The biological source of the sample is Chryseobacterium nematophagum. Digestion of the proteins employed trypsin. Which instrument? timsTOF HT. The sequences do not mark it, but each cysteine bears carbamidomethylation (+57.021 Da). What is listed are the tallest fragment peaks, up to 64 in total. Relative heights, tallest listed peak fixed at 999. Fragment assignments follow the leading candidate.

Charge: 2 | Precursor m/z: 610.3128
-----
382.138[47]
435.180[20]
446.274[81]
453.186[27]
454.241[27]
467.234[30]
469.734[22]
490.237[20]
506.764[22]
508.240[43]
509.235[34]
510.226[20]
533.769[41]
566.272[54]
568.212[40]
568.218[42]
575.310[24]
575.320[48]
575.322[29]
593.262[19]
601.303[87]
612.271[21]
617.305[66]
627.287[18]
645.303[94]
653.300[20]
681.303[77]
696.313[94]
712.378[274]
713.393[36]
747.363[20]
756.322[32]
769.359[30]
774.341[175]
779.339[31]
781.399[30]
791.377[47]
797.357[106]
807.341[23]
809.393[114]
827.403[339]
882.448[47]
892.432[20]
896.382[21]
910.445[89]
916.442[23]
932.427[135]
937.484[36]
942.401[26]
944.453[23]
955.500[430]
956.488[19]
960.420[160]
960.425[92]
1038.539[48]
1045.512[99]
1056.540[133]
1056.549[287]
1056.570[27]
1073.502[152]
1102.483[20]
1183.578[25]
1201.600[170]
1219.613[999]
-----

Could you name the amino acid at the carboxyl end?
Residue: lysine (K).

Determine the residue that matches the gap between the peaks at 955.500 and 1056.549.
A difference of 101.049 is observed; it matches threonine (T), residue mass 101.048.

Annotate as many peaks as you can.
446.274	y3 +WIK
575.320	y4 +E
712.378	y5 +H
827.403	y6 +D
955.500	y7 +K
1056.549	y8 +T
508.240	b4
645.303	b5 +H
774.341	b6 +E
960.420	b7 +W
1073.502	b8 +I
809.393	y6-H2O
937.484	y7-H2O
469.734	y7-NH3++
1038.539	y8-H2O
627.287	b5-H2O
756.322	b6-H2O
942.401	b7-H2O
617.305	a5
932.427	a7
1045.512	a8
601.303	precursor-H2O++
1219.613	precursor
382.138	internal-DHE
435.180	internal-HEW-H2O
453.186	internal-HEW
510.226	internal-KDHE
566.272	internal-HEWI
568.212	internal-DHEW

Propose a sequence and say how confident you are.
1. YTKDHEWIK	0.99

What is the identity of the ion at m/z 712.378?
m/z 712.378: y5, the last 5 residues (HEWIK), charge 1+.

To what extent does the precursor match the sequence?
A theoretical m/z of 610.3089 puts the error at +6.3 ppm.

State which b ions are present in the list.
b4, b5, b6, b7 and b8.